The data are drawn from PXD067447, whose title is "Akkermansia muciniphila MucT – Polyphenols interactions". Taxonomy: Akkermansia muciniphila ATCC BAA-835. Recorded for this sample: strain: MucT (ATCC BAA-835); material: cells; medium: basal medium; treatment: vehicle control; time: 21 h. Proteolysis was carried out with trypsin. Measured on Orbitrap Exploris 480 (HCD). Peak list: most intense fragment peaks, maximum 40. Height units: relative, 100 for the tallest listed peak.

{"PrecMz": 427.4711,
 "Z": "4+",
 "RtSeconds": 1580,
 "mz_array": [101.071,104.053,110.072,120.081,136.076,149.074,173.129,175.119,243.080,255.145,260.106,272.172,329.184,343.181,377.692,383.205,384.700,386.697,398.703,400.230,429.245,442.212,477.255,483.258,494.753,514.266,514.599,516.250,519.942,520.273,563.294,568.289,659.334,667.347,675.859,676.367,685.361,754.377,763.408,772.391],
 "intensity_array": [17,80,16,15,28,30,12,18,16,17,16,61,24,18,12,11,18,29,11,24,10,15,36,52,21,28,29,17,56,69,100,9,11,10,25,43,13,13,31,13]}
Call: MQPFRFHSIYQPR
Reliability: likely, 70%
Next best: MQPFRFHSLYQPR (long shot, 30%)
These differ only by I and L, which have the same mass.
Observed mass: 1705.855 Da
What each peak is (first sequence): 101.071: Imm-Q, 104.053: Imm-M, 110.072: Imm-H, 120.081: Imm-F, 136.076: Imm-Y, 175.119: y(1), 243.080: b(2)-NH3, 255.145: y(2)-NH3, 260.106: b(2), 272.172: y(2), 383.205: y(3)-NH3, 400.230: y(3), 483.258: y(11)(3+), 516.250: b(8)(2+), 563.294: y(4), 667.347: y(10)-NH3(2+), 675.859: y(10)(2+), 685.361: internal PFRFH, 763.408: y(6), 772.391: internal PFRFHS